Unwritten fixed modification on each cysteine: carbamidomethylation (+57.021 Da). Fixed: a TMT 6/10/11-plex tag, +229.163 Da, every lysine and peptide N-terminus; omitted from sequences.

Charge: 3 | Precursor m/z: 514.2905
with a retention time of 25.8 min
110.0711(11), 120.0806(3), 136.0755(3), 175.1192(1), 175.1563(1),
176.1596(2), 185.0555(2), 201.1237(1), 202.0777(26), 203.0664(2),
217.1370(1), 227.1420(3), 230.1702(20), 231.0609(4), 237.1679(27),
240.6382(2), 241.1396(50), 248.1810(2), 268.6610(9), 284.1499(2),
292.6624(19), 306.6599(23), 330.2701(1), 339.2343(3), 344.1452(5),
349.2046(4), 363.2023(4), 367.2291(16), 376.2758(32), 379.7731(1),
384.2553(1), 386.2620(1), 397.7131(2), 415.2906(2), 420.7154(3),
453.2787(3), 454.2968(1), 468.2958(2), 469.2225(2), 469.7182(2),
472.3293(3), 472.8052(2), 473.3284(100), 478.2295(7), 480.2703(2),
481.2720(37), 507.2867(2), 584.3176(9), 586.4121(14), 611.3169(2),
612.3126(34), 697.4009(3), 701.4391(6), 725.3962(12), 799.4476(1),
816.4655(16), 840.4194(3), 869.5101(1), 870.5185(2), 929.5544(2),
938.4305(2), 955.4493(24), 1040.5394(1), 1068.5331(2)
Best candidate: HNMLN(deam)DLPK - confident, 99%
Modified residues: deamidation on N5 | Calculated monoisotopic mass: 1539.8485 Da | Precursor neutral mass: 1539.850 Da | Residues the ladder does not order: none
Annotated peaks:
* 110.07 = immonium H
* 203.07 = int(N(deam)D-28)
* 230.17 = intact tag
* 231.06 = int(N(deam)D)
* 237.17 = y2^2
* 241.14 = b2^2
* 306.66 = b3^2
* 339.23 = a1
* 344.15 = int(LN(deam)D)
* 363.20 = b4^2
* 367.23 = b1
* 376.28 = y1
* 420.72 = b5^2
* 453.28 = a2
* 469.22 = b6-18^2
* 469.72 = b6-17^2
* 473.33 = y2
* 478.23 = b6^2
* 481.27 = b2
* 584.32 = a3
* 586.41 = y3
* 612.31 = b3
* 697.40 = a4
* 701.44 = y4
* 725.40 = b4
* 799.45 = y5-17
* 816.47 = y5
* 840.42 = b5
* 929.55 = y6
* 938.43 = b6-17
* 955.45 = b6
* 1040.54 = a7
* 1068.53 = b7

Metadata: The sample was obtained from Chryseobacterium sp. P567. Sample conditions: strain: WX1; material: cells; time: 24 h; medium: doxycycline degradation medium. Enzyme used for proteolysis: trypsin. Fragmentation: HCD; instrument: Orbitrap Exploris 480.